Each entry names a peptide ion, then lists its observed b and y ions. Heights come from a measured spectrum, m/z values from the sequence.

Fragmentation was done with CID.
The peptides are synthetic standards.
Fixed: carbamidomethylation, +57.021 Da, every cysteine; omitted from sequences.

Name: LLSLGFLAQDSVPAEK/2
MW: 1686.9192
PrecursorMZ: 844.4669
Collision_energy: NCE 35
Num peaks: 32
276.155 3 y2
314.207 2 b3
347.193 3 y3
427.292 2 b4
437.219 1 y8^2
444.245 100 y4
472.738 1 y9^2
484.313 3 b5
543.314 7 y5
602.814 2 y11^2
630.346 13 y6
631.381 15 b6
687.867 13 y13^2
731.383 20 y14^2
744.465 16 b7
745.373 22 y7
787.925 9 y15^2
815.503 21 b8
873.431 23 y8
943.561 13 b9
944.468 48 y9
1057.552 26 y10
1058.588 18 b10
1145.620 9 b11
1204.621 12 y11
1244.688 61 b12
1261.642 21 y12
1341.741 2 b13
1374.726 2 y13
1412.778 4 b14
1461.758 4 y14
1541.821 10 b15

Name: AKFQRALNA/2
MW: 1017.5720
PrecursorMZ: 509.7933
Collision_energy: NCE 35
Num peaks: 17
200.139 14 b2
204.098 8 y2
316.187 1 b5^2
317.182 2 y3
347.208 8 b3
388.219 2 y4
408.248 19 b7^2
410.227 3 y7^2
465.269 63 b8^2
474.275 42 y8^2
475.266 4 b4
544.320 13 y5
631.367 8 b5
672.379 23 y6
702.405 7 b6
815.489 33 b7
819.447 100 y7

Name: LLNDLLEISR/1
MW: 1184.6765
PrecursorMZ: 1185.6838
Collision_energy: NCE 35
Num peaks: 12
375.235 6 y3
456.245 3 b4
569.329 2 b5
617.362 3 y5
682.413 2 b6
730.446 100 y6
811.456 5 b7
845.473 8 y7
924.540 3 b8
959.516 4 y8
1011.572 2 b9
1072.600 1 y9

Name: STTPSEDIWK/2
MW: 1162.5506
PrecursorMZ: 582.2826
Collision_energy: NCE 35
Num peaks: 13
189.087 3 b2
290.135 4 b3
333.192 3 y2
437.719 18 y7^2
446.276 2 y3
488.243 69 y8^2
561.303 2 y4
718.289 1 b7
777.378 3 y6
831.373 2 b8
874.430 100 y7
975.478 32 y8
1017.452 3 b9

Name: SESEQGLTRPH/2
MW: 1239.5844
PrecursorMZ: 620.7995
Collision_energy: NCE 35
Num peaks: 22
217.082 12 b2
253.130 30 y2
304.114 6 b3
404.725 8 y7^2
409.231 23 y3
433.157 7 b4
469.246 8 y8^2
494.738 5 b9^2
510.278 73 y4
512.762 100 y9^2
543.265 20 b10^2
561.215 8 b5
577.283 14 y10^2
623.362 1 y5
680.384 94 y6
731.321 9 b7
808.442 42 y7
832.368 11 b8
937.485 8 y8
988.469 100 b9
1024.517 17 y9
1085.522 8 b10

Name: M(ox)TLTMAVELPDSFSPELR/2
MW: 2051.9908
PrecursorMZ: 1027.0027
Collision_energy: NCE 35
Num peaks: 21
514.298 9 y4
601.330 12 y5
665.300 3 b6
748.399 3 y6
764.368 5 b7
835.431 7 y7
893.411 12 b8
950.458 2 y8
1006.495 33 b9
1047.510 100 y9
1160.595 28 y10
1218.574 1 b11
1289.637 34 y11
1305.606 2 b12
1388.706 13 y12
1452.675 5 b13
1459.743 9 y13
1539.707 7 b14
1590.783 3 y14
1691.831 3 y15
1878.886 1 b17

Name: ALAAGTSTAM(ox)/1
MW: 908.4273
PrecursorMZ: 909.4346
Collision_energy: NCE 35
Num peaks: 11
338.138 7 y3
425.170 20 y4
485.272 20 b6
526.218 13 y5
572.304 20 b7
583.239 54 y6
654.276 100 y7
673.352 37 b8
725.313 85 y8
744.389 85 b9
838.398 7 y9

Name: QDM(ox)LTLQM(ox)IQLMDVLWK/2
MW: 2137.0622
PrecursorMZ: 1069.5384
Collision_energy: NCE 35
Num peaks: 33
333.192 14 y2
391.128 8 b3
446.276 39 y3
504.212 11 b4
545.345 25 y4
605.260 8 b5
660.372 50 y5
710.870 3 y11^2
718.344 14 b6
767.412 8 y12^2
791.412 47 y6
817.936 8 y13^2
846.403 25 b7
874.478 8 y14^2
904.496 69 y7
947.996 31 y15^2
993.438 14 b8
1005.509 31 y16^2
1032.555 83 y8
1106.522 22 b9
1145.639 47 y9
1234.581 19 b10
1292.674 67 y10
1347.665 19 b11
1420.733 100 y11
1478.705 17 b12
1533.817 58 y12
1593.732 11 b13
1634.865 42 y13
1692.801 22 b14
1747.948 8 y14
1805.885 19 b15
1894.984 6 y15

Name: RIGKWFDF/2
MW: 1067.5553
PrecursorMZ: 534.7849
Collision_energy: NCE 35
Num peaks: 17
166.086 4 y1
270.192 4 b2
281.113 15 y2
321.198 6 b5^2
327.214 4 b3
394.732 27 b6^2
400.192 2 y6^2
428.182 4 y3
452.245 100 b7^2
455.309 31 b4
456.734 6 y7^2
614.261 5 y4
641.388 23 b5
788.457 29 b6
799.377 3 y6
903.484 5 b7
912.461 2 y7

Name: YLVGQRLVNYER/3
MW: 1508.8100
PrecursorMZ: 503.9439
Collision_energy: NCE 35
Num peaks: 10
277.155 14 b2
376.223 3 b3
415.748 1 b7^2
465.282 1 b8^2
475.264 1 y7^2
539.294 1 y8^2
567.804 18 y9^2
581.268 3 y4
617.339 100 y10^2
673.881 5 y11^2

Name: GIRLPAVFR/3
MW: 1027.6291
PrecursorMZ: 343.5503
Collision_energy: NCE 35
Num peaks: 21
161.597 1 y2^2
171.113 6 b2
175.119 12 y1
211.132 24 y3^2
220.653 1 b4^2
269.179 28 b5^2
295.176 21 y5^2
304.698 100 b6^2
322.187 62 y2
327.214 5 b3
351.719 1 y6^2
354.232 41 b7^2
421.256 61 y3
427.766 2 b8^2
429.769 55 y7^2
440.298 9 b4
486.311 2 y8^2
492.293 16 y4
589.346 2 y5
608.388 26 b6
707.456 1 b7

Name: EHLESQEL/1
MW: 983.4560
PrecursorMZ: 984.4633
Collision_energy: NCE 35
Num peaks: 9
380.193 14 b3
476.235 5 y4
509.235 21 b4
596.267 12 b5
605.278 6 y5
718.362 20 y6
724.326 43 b6
853.369 100 b7
855.421 6 y7

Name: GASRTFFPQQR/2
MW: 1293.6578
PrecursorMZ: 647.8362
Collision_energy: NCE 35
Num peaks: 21
303.178 5 y2
310.661 1 b6^2
338.182 2 y5^2
372.199 15 b4
431.236 3 y3
432.722 2 b8^2
473.247 6 b5
496.751 3 b9^2
528.289 88 y4
540.291 6 y8^2
560.780 3 b10^2
583.807 8 y9^2
619.325 5 y10^2
620.315 17 b6
675.357 40 y5
767.383 100 b7
822.426 38 y6
864.436 4 b8
923.473 58 y7
992.495 27 b9
1120.553 28 b10

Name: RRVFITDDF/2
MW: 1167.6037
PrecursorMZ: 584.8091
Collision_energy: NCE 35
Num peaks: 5
336.719 1 b5^2
387.243 3 b6^2
396.140 2 y3
444.756 84 b7^2
502.270 100 b8^2